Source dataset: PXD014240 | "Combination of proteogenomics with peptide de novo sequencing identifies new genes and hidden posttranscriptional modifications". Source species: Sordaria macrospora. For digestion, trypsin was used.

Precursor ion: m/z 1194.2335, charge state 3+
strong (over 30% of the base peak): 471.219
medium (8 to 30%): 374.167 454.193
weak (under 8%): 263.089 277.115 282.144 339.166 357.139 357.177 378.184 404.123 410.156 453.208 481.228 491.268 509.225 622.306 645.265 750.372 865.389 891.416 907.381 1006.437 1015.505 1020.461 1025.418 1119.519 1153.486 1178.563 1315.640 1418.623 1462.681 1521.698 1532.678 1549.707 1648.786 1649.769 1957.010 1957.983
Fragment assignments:
263.089  b2
277.115  y3
282.144  PPS internal
339.166  PPSG internal
357.139  y4-NH3
357.177  LQD internal
374.167  y4
378.184  MFV internal
404.123  QDC(+57.02) internal
410.156  b3
453.208  y5-H2O
454.193  y5-NH3
471.219  y5
481.228  a4
491.268  MFVL internal
509.225  b4
622.306  b5
750.372  b6
865.389  b7
1025.418  b8
1153.486  b9
1462.681  b12
1648.786  y16
Top hit: MMFVLQDC(+57.02)QPLVVGGQEYKEDLGTNSGLPPSGN (90%)
Modifications: carbamidomethylation on C8 | Chemical formula: C154H242N40O52S3 | Calculated mass: 3579.6684 Da | Share of listed intensity explained: 88% | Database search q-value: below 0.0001 | Precursor neutral mass: 3579.679 Da